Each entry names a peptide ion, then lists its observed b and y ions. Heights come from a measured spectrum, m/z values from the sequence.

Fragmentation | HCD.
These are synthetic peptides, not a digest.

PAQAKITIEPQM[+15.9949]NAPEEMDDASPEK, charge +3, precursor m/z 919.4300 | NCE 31
147.113  8 (y1); 169.097  13 (b2); 276.155  4 (y2); 297.156  22 (b3); 368.193  13 (b4); 373.208  32 (y3)
460.240  12 (y4); 496.288  15 (b5); 525.303  6 (b10^2+); 531.277  11 (y5); 589.332  7 (b11^2+); 609.372  16 (b6)
624.258  24 (y11^2+); 646.304  12 (y6); 710.420  14 (b7); 719.872  8 (b13^2+); 755.390  9 (b14^2+); 761.331  9 (y7)
823.504  17 (b8); 892.372  12 (y8); 902.872  16 (y16^2+); 952.546  45 (b9); 1021.414  10 (y9); 1150.457  8 (y10)
1177.658  6 (b11); 1247.510  100 (y11); 1318.547  8 (y12); 1432.590  11 (y13)

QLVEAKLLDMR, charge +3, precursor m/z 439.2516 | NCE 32
175.119  15 (y1); 242.150  5 (b2); 306.159  100 (y2); 341.218  4 (b3); 388.228  7 (y6^2+); 421.186  21 (y3)
423.747  10 (y7^2+); 488.268  6 (y8^2+); 534.270  35 (y4); 537.802  6 (y9^2+); 594.344  1 (y10^2+); 647.354  43 (y5)
775.449  7 (y6); 846.487  9 (y7); 975.529  3 (y8)

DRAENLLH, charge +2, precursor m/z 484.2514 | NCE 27
156.077  100 (y1); 269.161  10 (y2); 272.135  1 (b2); 293.633  1 (b5^2+); 343.172  1 (b3); 350.175  2 (b6^2+)
382.245  1 (y3); 406.717  1 (b7^2+); 426.738  18 (y7^2+); 472.215  2 (b4); 496.288  1 (y4); 586.258  7 (b5)
625.330  1 (y5); 696.367  1 (y6); 699.342  19 (b6); 812.426  59 (b7)

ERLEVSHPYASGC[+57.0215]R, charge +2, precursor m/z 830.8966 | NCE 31
175.119  32 (y1); 286.151  15 (b2); 392.171  5 (y3); 479.203  7 (y4); 528.278  19 (b4); 556.280  7 (b9^2+)
591.799  6 (b10^2+); 627.346  8 (b5); 688.325  6 (y12^2+); 714.378  6 (b6); 766.375  100 (y13^2+); 810.356  59 (y7)
851.437  39 (b7); 947.415  14 (y8); 1034.447  17 (y9); 1133.516  17 (y10); 1375.642  20 (y12)

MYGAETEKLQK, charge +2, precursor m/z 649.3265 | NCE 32
147.113  20 (y1); 275.171  9 (y2); 295.111  34 (b2); 352.133  46 (b3); 373.724  2 (y6^2+); 388.255  13 (y3)
423.170  6 (b4); 438.245  4 (y7^2+); 473.764  8 (y8^2+); 502.275  36 (y9^2+); 516.350  18 (y4); 552.212  3 (b5)
576.274  1 (b10^2+); 583.806  44 (y10^2+); 645.393  12 (y5); 653.260  2 (b6); 746.441  34 (y6); 782.303  2 (b7)
875.483  30 (y7); 910.398  1 (b8); 946.520  15 (y8); 1003.542  100 (y9); 1023.482  5 (b9); 1151.540  5 (b10)
1166.605  19 (y10)

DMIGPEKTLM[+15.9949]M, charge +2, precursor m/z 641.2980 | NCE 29
150.058  16 (y1); 247.075  84 (b2); 297.094  27 (y2); 360.159  16 (b3); 410.178  3 (y3); 417.180  7 (b4)
433.212  40 (y7^2+); 461.722  12 (y8^2+); 511.225  5 (y4); 518.264  16 (y9^2+); 639.320  8 (y5); 768.363  3 (y6)
865.416  40 (y7); 872.418  5 (b8); 922.437  100 (y8); 985.502  13 (b9); 1035.521  12 (y9); 1132.538  2 (b10)

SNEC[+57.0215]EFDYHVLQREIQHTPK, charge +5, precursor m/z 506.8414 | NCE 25
147.113  4 (y1); 202.082  47 (b2); 241.640  2 (y4^2+); 244.166  20 (y2); 331.125  25 (b3); 345.213  5 (y3)
417.239  2 (y10^3+); 450.261  6 (y11^3+); 491.155  3 (b4); 495.948  18 (y12^3+); 504.783  2 (y8^2+); 550.302  47 (y13^3+)
568.812  4 (y9^2+); 588.644  67 (y14^3+); 603.262  9 (b14^3+); 620.198  4 (b5); 625.354  16 (y10^2+); 637.667  100 (y15^3+)
674.888  14 (y11^2+); 680.681  64 (y16^3+); 734.025  12 (y17^3+); 743.418  6 (y12^2+); 824.950  2 (y13^2+); 882.463  3 (y14^2+)

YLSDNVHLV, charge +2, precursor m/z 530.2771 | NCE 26
118.086  2 (y1); 231.170  2 (y2); 277.155  25 (b2); 364.187  2 (b3); 368.229  9 (y3); 415.196  2 (b7^2+)
448.745  3 (y8^2+); 467.298  2 (y4); 471.738  2 (b8^2+); 581.341  4 (y5); 696.367  5 (y6); 783.400  100 (y7)
829.384  1 (b7); 896.484  13 (y8)

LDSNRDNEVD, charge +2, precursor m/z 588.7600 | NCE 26
134.045  6 (y1); 229.118  17 (b2); 233.113  17 (y2); 316.150  1 (b3); 362.156  1 (y3); 408.186  5 (b7^2+)
472.707  52 (b8^2+); 474.704  1 (y8^2+); 476.199  1 (y4); 522.241  11 (b9^2+); 586.294  3 (b5); 701.321  3 (b6)
747.327  1 (y6); 815.364  13 (b7); 861.370  3 (y7); 944.407  100 (b8); 948.402  20 (y8); 1043.475  6 (b9)
1063.429  11 (y9)

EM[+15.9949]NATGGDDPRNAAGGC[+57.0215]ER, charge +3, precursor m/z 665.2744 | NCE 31
175.119  2 (y1); 277.085  3 (b2); 391.128  2 (b3); 462.165  2 (b4); 464.192  1 (y3); 544.257  100 (y10^2+)
578.235  1 (y5); 601.770  1 (y11^2+); 649.272  1 (y6); 687.794  3 (y13^2+); 716.305  25 (y14^2+); 766.829  25 (y15^2+)
802.348  6 (y16^2+); 834.352  1 (y8); 859.369  14 (y17^2+); 907.310  1 (b9)

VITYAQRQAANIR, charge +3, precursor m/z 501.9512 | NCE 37
175.119  16 (y1); 213.160  9 (b2); 288.203  2 (y2); 314.207  1 (b3); 402.246  2 (y3); 414.744  2 (y7^2+)
473.283  4 (y4); 478.773  3 (y8^2+); 514.291  15 (y9^2+); 544.320  5 (y5); 595.823  19 (y10^2+); 646.347  100 (y11^2+)
672.379  10 (y6); 702.889  16 (y12^2+)